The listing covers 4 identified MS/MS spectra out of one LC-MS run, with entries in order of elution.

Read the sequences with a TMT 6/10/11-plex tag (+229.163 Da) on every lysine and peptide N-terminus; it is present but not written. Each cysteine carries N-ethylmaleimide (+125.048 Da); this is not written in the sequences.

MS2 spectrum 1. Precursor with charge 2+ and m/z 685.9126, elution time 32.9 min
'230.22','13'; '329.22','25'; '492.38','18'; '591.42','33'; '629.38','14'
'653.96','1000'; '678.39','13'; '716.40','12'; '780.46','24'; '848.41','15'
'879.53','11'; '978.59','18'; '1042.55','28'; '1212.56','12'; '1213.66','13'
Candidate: VYVSGLM[+15.9949]K 0.90
PTMs: oxidation on M7
Error: +4.5 ppm
Share of listed intensity explained: 12%
Organism: Mus musculus
Observed mass: 1369.811 Da
Matched peaks: b1 at 329.22, b2 at 492.38, b3 at 591.42, b4 at 678.39, y5 at 780.46, y6 at 879.53, y7 at 1042.55

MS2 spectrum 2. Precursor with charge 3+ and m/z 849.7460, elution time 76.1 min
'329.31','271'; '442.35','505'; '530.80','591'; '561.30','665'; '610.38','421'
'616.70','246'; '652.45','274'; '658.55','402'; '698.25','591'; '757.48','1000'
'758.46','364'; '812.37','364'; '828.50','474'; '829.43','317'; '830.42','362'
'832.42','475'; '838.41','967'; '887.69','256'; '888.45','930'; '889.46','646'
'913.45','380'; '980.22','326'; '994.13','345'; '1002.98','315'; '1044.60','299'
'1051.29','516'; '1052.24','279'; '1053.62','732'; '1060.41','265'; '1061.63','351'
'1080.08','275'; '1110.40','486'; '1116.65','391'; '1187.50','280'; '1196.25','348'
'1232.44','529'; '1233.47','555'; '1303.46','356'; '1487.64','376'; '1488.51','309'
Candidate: VIPAFMCQAGDFTNHNGTGGR 0.99
PTMs: only the fixed ones
Error: +6.4 ppm
Share of listed intensity explained: 71%
Organism: Mus musculus
Observed mass: 2546.216 Da
Matched peaks: b1 at 329.31, b2 at 442.35, y10^2+ at 530.80, y6 at 561.30, b4 at 610.38, y12^2+ at 616.70, y13^2+ at 652.45, y7 at 698.25, b5 at 757.48, b5 isotope at 758.46, y8 at 812.37, y15^2+ at 830.42, y16-NH3^2+ at 887.69, b6 at 888.45, b6 isotope at 889.46, y9 at 913.45, b15^2+ at 994.13, y19-H2O^2+ at 1044.60, b16^2+ at 1051.29, y19^2+ at 1053.62, y10 at 1060.41, y20^2+ at 1110.40, b7 at 1116.65, b20^2+ at 1187.50, y12 at 1232.44, y13 at 1303.46, b11 at 1487.64, b11 isotope at 1488.51

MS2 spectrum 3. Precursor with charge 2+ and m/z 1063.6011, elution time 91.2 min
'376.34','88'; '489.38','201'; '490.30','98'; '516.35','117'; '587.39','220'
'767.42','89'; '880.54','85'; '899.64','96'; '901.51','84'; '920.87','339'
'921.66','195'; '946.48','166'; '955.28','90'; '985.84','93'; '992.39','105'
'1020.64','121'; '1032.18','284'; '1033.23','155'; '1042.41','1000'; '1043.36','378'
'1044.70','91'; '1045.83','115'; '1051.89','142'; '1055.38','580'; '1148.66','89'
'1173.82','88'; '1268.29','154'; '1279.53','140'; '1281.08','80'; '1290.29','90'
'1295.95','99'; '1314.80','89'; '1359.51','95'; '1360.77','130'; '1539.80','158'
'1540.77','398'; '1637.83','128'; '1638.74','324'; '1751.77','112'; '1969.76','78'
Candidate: ASQAPSSFQLLYDLK 0.85; alternatively something else 0.15
PTMs: only the fixed ones
Error: +2.4 ppm
Share of listed intensity explained: 15%
Organism: Mus musculus
Observed mass: 2125.188 Da
Matched peaks: y1 at 376.34, y2 at 489.38, b3 at 516.35, b4 at 587.39, y4 at 767.42, y5 at 880.54, y11 at 1539.80, b13 at 1637.83

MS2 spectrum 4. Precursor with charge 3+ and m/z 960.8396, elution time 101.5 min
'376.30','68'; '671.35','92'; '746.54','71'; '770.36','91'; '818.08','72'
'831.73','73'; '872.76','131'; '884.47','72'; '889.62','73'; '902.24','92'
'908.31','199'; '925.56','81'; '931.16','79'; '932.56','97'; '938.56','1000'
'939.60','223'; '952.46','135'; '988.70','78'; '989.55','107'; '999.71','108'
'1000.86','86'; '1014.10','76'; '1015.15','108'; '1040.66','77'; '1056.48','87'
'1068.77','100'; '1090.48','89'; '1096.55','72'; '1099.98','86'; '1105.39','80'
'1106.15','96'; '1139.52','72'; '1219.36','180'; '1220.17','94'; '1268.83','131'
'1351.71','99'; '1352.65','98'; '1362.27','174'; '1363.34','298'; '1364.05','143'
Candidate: DVGGIVLANACGPCIGQWDRK 0.90
PTMs: only the fixed ones
Error: +4.9 ppm
Share of listed intensity explained: 22%
Organism: Mus musculus
Observed mass: 2879.497 Da
Matched peaks: y1 at 376.30, b5 at 671.35, b6 at 770.36, y14^2+ at 999.71, a9 at 1040.66, y15^2+ at 1056.48, b9 at 1068.77, y16-H2O^2+ at 1096.55, y16^2+ at 1105.39, b10 at 1139.52, y19^2+ at 1219.36, y20^2+ at 1268.83

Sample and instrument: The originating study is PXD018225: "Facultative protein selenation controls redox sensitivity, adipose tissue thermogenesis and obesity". The sample was sourced from Mus musculus. Tissue homogenized with TCEP and iodoacetamide or NEM alkylation, LysC/trypsin digestion, C18 SPE; nanoLC C18 180 min gradient, data-dependent MS/MS on Orbitrap (Fusion/Velos), some experiments with TMT SPS-MS3 quantitation. Digest: trypsin. Instrument: LTQ Orbitrap Velos (fragmentation by CID). Expect fragment mass errors of up to 0.5 m/z.